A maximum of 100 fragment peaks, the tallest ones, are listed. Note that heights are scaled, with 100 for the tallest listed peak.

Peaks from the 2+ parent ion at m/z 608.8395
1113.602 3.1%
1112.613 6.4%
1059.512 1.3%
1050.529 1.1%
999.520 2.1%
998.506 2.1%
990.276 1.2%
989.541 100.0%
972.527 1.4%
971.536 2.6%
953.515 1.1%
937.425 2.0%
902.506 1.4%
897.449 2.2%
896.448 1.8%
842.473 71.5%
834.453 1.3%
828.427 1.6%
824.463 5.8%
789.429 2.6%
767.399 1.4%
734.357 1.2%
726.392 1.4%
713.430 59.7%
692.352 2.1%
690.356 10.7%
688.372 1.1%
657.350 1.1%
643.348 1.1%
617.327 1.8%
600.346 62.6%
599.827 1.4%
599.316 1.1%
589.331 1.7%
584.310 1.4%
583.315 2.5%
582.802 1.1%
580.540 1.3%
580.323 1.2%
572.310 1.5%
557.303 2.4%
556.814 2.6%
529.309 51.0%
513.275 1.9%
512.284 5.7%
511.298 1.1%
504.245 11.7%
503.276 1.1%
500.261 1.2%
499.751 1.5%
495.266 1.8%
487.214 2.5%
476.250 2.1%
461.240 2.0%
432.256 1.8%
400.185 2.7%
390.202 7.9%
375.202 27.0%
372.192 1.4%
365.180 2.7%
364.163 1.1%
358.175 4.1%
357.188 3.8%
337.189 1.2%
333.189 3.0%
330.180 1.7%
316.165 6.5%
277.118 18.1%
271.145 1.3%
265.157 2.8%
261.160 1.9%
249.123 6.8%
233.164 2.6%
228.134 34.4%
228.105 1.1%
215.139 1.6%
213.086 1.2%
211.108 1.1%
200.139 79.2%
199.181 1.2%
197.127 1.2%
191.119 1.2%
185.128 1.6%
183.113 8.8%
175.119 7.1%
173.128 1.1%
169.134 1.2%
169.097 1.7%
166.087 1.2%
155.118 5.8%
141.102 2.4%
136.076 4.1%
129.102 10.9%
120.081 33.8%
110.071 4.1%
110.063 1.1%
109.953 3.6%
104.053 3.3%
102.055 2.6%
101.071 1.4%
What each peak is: Imm-E 102.055; Imm-F 120.081; int(AP-28) 141.102; int(AP) 169.097; int(PV-28) 169.134; y1 175.119; int(IA) 185.128; int(PV) 197.127; a2 200.139; b2-17 211.108; b2 228.134; int(LF-28) 233.164; int(FE-28) 249.123; int(LF) 261.160; y5(2+) 265.157; int(FE) 277.118; y3-17 316.165; y3 333.189; b3-18 357.188; b3-17 358.175; int(LFE-18) 372.192; b3 375.202; int(LFE) 390.202; y4 432.256; int(FEIA) 461.240; a4 476.250; b4-17 487.214; b4 504.245; y5-18 511.298; y5-17 512.284; y5 529.309; y6-17 583.315; a5 589.331; b5-18 599.316; p-18(2+) 599.827; y6 600.346; b5 617.327; b6 688.372; y7 713.430; y8-18 824.463; y8 842.473; y9-18 971.536; y9 989.541
Matches:
* NLFEIAPVGTR - secure
Molecular formula: C55H89N15O16
Calculated mass: 1215.6612 Da
Precursor error: +2.7 ppm
From protein: ErfK/YbiS/YcfS/YnhG family protein (Amuc_0385, B2UNB2)
Position in protein: 193-203
Species: Akkermansia muciniphila

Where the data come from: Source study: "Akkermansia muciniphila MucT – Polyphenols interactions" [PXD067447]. The biological material was derived from Akkermansia muciniphila ATCC BAA-835. Sample conditions: strain: MucT (ATCC BAA-835); material: cells; medium: basal medium; treatment: vehicle control; time: 21 h. Digest: trypsin. Fragment spectra were generated by HCD and measured on Orbitrap Exploris 480.